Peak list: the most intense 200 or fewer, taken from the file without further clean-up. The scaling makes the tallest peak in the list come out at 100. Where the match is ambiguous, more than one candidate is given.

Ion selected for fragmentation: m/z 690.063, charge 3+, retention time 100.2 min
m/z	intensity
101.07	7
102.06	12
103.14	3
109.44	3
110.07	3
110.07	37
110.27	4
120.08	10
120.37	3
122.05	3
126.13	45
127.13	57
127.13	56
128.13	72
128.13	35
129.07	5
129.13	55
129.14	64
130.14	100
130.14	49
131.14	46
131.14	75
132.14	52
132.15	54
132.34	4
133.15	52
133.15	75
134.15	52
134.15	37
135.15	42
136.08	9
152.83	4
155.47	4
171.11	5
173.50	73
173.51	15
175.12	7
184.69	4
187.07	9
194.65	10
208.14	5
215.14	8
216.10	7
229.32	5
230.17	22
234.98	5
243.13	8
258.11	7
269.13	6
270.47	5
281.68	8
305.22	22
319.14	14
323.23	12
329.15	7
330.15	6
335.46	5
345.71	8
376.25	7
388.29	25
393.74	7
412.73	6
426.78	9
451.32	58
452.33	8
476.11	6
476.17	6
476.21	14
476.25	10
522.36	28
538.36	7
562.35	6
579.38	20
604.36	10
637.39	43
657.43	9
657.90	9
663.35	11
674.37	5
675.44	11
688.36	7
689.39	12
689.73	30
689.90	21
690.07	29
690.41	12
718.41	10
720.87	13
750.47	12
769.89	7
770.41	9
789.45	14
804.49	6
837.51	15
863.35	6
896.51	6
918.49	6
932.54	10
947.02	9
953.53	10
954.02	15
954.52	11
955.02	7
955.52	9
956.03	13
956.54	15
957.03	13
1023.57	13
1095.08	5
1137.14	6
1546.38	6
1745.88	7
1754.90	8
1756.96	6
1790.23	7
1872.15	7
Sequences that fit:
- ELK[TMTpro]EQLGESIDAK[TMTpro] (prob. 99%)
Mods: a TMTpro tag on K3 and a TMTpro tag on K13 | Calculated mass: 2067.1709 Da | Backbone bonds with an ion: 10 of 12 | Protein: Nucleolar RNA helicase 2 (Ddx21, Q9JIK5) | Protein positions: 728-740 | Residues whose order the peaks leave open: E1-L2, G7-E8
Fragment annotation: 101.07: imm. Q, 102.06: a1, 126.13: reporter ion, 127.13: reporter ion, 127.13: reporter ion, 128.13: reporter ion, 128.13: reporter ion, 129.13: reporter ion, 129.14: reporter ion, 130.14: reporter ion, 130.14: reporter ion, 131.14: reporter ion, 131.14: reporter ion, 132.14: reporter ion, 132.15: reporter ion, 133.15: reporter ion, 133.15: reporter ion, 134.15: reporter ion, 134.15: reporter ion, 135.15: reporter ion, 215.14: a2, 243.13: b2, 305.22: whole tag, 393.74: b4-H2O^2, 451.32: y1, 452.33: y1 iso1, 522.36: y2, 637.39: y3, 657.43: b3-H2O, 675.44: b3, 690.07: parent^3, 690.41: internal-K[TMTpro]EQ, 750.47: y4, 804.49: b4, 837.51: y5, 932.54: b5, 1023.57: y7

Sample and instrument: Source species: Mus musculus. The study tests whether the microbial metabolite imidazole propionate (ImP) drives atherosclerosis through the imidazoline-1 receptor in myeloid cells. Mouse bone marrow-derived macrophages and embryonic fibroblasts were treated in vitro with or without ImP (10 µM), with or without the receptor antagonist AGN192403, for 3 h, then analysed by proteomics and phosphoproteomics. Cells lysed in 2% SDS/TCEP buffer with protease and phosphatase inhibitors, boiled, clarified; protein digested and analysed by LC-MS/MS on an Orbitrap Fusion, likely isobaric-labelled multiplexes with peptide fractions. Proteins were digested with trypsin. Measured on Orbitrap Fusion (HCD).